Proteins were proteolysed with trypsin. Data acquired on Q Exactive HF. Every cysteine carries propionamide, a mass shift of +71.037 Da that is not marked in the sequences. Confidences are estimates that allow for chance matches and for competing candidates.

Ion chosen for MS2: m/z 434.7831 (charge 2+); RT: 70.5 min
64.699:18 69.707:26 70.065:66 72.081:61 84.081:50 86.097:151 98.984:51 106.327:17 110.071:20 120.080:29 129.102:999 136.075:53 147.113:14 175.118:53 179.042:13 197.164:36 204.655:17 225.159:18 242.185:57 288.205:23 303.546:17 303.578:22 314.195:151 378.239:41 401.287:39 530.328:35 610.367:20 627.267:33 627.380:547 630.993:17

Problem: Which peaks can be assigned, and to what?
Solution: 175.118 -> y1, 288.205 -> y2, 401.287 -> y3, 530.328 -> y4, 627.380 -> y5, 314.195 -> y5^2, 242.185 -> b2, 225.159 -> b2-17, 70.065 -> imm P, 84.081 -> imm K-17, 86.097 -> imm L/I

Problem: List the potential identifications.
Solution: {"KLPELLR": "99%"}

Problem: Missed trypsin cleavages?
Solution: 1 altogether: after K1.

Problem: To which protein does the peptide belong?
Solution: acetyl-CoA carboxylase (ACACB, A0ABI0NPZ4), residues 332 to 338; it is shared, with other genes numbering 3.